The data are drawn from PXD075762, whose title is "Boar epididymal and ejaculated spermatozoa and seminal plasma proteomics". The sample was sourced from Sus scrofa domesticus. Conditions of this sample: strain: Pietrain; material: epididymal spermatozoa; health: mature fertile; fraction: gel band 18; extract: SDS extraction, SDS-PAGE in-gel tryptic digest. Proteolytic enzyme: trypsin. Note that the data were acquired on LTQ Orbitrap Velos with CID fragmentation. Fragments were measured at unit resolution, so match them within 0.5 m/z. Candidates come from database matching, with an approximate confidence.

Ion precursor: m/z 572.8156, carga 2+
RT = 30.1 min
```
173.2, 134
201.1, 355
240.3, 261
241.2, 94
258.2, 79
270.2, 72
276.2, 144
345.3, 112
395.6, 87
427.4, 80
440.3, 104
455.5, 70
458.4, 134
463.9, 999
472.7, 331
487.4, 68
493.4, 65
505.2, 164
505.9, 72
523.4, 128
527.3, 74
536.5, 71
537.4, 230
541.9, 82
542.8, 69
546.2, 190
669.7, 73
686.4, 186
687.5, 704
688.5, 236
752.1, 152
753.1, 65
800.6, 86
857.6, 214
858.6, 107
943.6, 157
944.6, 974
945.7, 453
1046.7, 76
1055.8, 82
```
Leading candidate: VTSGLNPSIQ(deam)K
Probability: 65%
Next best: VTSGLN(deam)PSIQK - 30%
Protein match: Serine/threonine-protein phosphatase (A0A481CXK8); Organism: Sus scrofa
Peak identities under the best match:
mz,ion
463.9,y9-H2O 2+
944.6,y9
687.5,y6
945.7,y9 13C
201.1,b2
472.7,y9 2+
688.5,y6 13C
857.6,y8
276.2,y2
458.4,b5
173.2,a2
523.4,y10 2+
345.3,b4
858.6,y8 13C
440.3,b5-H2O
800.6,y7
258.2,y2-H2O
270.2,b3-H2O